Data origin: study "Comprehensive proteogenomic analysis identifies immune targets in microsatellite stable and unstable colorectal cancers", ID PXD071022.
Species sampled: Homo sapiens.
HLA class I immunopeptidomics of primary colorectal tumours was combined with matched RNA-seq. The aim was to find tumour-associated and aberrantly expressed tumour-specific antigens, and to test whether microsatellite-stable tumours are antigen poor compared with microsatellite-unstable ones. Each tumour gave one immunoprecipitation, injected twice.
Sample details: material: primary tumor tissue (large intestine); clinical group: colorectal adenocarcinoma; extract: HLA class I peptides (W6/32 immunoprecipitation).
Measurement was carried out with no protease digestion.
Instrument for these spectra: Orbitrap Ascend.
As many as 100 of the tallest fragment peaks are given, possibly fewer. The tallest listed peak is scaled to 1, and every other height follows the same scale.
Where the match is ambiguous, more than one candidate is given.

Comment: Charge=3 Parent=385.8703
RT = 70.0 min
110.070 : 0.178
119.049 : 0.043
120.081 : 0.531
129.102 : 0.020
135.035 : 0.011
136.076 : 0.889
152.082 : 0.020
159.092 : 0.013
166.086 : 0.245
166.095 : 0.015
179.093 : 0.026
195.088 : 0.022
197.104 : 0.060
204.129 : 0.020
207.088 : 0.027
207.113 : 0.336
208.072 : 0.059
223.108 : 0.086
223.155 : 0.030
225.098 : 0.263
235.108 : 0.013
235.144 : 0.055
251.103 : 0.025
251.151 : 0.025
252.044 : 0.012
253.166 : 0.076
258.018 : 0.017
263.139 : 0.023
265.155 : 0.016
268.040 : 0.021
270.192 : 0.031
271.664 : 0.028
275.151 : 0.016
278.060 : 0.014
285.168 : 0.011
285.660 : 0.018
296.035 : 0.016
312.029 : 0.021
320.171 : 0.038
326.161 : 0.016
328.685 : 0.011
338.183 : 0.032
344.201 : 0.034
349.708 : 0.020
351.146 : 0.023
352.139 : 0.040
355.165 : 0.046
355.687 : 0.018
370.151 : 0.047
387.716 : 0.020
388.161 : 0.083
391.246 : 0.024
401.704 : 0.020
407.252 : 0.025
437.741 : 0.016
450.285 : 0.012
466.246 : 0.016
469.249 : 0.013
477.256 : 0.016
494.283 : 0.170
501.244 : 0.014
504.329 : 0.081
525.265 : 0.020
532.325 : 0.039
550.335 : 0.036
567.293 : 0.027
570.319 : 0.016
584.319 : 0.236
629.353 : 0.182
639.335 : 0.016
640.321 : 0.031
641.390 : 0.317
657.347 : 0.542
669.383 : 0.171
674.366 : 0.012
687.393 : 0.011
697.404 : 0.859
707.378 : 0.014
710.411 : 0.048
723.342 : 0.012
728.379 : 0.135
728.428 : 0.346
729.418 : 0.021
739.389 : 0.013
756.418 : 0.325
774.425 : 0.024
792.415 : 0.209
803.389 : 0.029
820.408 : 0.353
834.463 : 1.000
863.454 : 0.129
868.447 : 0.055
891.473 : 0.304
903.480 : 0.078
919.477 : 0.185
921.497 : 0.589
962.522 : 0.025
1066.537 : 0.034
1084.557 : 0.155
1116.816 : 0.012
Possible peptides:
1. AYSHLRYVF 0.99
Modified residues: none; Elemental formula: C56H78N14O13; Monoisotopic mass: 1154.5873 Da; Error: +1.5 ppm; Explained intensity: 59%; Bond coverage: 8 of 8; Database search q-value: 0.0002; Species: Homo sapiens; Measured neutral mass: 1154.589 Da; Residues whose order the peaks leave open: none
Annotated peaks:
m/z 110.070: imm H
m/z 120.081: imm F
m/z 136.076: imm Y
m/z 166.086: y(1)
m/z 197.104: int SH-CO
m/z 207.088: int SH-H2O
m/z 207.113: a(2)
m/z 223.108: int YS-CO
m/z 223.155: int HL-CO
m/z 225.098: int SH
m/z 235.108: b(2)
m/z 235.144: int YV-CO
m/z 251.103: int YS
m/z 251.151: int HL
m/z 263.139: int YV
m/z 265.155: y(2)
m/z 270.192: int LR
m/z 320.171: int RY
m/z 338.183: int SHL
m/z 355.687: b(6)-H2O^2
m/z 370.151: int YSH-H2O
m/z 388.161: int YSH
m/z 407.252: int HLR
m/z 494.283: int SHLR
m/z 501.244: int YSHL
m/z 532.325: int LRYV
m/z 567.293: y(4)-NH3
m/z 570.319: int HLRY
m/z 584.319: y(4)
m/z 697.404: y(5)
m/z 728.379: b(6)
m/z 834.463: y(6)
m/z 903.480: y(7)-H2O
m/z 921.497: y(7)
m/z 1084.557: y(8)